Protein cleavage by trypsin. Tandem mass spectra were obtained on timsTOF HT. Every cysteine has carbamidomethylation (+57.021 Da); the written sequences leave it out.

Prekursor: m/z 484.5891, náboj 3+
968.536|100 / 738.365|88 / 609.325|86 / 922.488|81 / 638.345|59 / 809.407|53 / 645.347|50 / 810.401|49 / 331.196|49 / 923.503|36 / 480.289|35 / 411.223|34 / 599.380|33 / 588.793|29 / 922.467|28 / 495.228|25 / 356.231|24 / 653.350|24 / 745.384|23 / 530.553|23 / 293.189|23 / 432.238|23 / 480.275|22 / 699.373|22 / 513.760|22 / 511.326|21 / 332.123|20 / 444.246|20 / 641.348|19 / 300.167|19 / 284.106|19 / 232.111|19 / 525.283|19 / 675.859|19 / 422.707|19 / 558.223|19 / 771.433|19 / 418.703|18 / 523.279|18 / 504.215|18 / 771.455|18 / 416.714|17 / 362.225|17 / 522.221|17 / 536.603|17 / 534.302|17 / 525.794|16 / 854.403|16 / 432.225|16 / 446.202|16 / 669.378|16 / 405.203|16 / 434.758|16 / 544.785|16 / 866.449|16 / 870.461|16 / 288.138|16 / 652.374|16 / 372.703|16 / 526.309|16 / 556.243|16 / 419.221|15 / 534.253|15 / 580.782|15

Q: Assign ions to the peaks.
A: y6 at 738.365; y5 at 609.325; y8 at 922.488; y7 at 809.407; int(NKL) at 356.231; y4 at 480.275; y11^2 at 675.859; y9^2 at 525.794; y7^2 at 405.203; b2 at 288.138

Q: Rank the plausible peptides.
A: TWNKLAEEGYIK
Reliability: 99%
Close rivals: none